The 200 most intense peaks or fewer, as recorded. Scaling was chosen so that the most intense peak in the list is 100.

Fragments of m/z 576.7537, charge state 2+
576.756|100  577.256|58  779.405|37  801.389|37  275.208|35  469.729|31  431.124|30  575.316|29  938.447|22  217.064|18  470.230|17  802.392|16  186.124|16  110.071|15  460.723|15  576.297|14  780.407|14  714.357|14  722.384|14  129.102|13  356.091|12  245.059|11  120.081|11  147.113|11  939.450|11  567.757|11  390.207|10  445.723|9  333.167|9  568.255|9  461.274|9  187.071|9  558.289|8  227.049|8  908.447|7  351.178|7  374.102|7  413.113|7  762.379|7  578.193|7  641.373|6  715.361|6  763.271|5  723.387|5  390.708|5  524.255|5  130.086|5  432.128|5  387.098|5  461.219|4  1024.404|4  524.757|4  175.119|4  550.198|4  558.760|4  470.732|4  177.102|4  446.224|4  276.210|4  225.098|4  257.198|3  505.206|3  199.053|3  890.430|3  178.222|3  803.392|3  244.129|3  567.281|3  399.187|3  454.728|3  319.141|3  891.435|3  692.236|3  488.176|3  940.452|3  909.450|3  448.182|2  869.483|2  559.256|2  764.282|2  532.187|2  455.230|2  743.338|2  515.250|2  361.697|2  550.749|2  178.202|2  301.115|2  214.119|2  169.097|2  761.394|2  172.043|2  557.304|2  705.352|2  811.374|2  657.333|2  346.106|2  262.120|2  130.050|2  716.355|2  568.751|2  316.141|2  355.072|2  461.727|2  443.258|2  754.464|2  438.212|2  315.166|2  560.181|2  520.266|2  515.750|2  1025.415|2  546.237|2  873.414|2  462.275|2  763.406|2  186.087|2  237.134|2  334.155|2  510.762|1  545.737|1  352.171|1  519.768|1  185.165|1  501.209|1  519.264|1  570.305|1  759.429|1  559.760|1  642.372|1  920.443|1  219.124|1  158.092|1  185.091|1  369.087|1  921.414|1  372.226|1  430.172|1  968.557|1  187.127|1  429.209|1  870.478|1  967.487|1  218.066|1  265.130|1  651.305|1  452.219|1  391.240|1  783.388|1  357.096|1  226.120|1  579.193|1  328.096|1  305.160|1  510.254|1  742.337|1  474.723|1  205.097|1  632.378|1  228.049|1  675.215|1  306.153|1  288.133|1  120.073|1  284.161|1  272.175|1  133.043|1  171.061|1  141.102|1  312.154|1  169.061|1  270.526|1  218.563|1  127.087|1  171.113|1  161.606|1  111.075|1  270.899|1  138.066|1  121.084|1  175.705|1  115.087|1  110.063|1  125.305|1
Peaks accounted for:
- p(2+), 576.756
- p(2+)+i, 577.256
- y7, 779.405
- y2, 275.208
- b4, 431.124
- a2, 217.064
- y7+i, 780.407
- y6, 722.384
- y1-H2O, 129.102
- b3-H2O, 356.091
- b2, 245.059
- imm F, 120.081
- y1, 147.113
- y7(2+), 390.207
- y8-H2O(2+), 445.723
- y4, 461.274
- int(EG), 187.071
- y5-NH3, 558.289
- b2-H2O, 227.049
- y8, 908.447
- b3, 374.102
- b4-H2O, 413.113
- y7-NH3, 762.379
- b7, 763.271
- y6+i, 723.387
- y7(2+)+i, 390.708
- y1-NH3, 130.086
- b4+i, 432.128
- int(GF-CO), 177.102
- y8-H2O(2+)+i, 446.224
- y2+i, 276.210
- y2-H2O, 257.198
- y8-H2O, 890.430
- int(DK), 244.129
- y8(2+), 454.728
- int(GFN), 319.141
- y8-H2O+i, 891.435
- b6, 692.236
- y8+i, 909.450
- int(EGFN), 448.182
- b7+i, 764.282
- y8(2+)+i, 455.230
- y6(2+), 361.697
- int(NAD), 301.115
- y7-H2O, 761.394
- y5-H2O, 557.304
- y6-NH3, 705.352
- a3, 346.106
- int(FN), 262.120
- y4-H2O, 443.258
- int(ADK), 315.166
- b5-H2O, 560.181
- y4+i, 462.275
- int(NA), 186.087
- int(NA-CO), 158.092
- y3-H2O, 372.226
- int(NADK), 429.209
- a2+i, 218.066
- b3-H2O+i, 357.096
- int(GF), 205.097
- b6-NH3, 675.215
- int(EG-H2O), 169.061
- imm F+i, 121.084
Rank 1: C[+39.9949]TEGFNADKK [0.75]
Observed mass: 1151.493 Da

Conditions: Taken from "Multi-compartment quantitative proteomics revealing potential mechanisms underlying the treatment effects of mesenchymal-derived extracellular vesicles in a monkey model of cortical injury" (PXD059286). The biological source of the sample is Macaca mulatta. Sample conditions: material: depleted plasma; health: cortical injury of primary motor cortex; time: 14 days after injury (before second infusion). Enzymatic digestion was performed using trypsin. Which instrument and fragmentation? Orbitrap Fusion Lumos and HCD.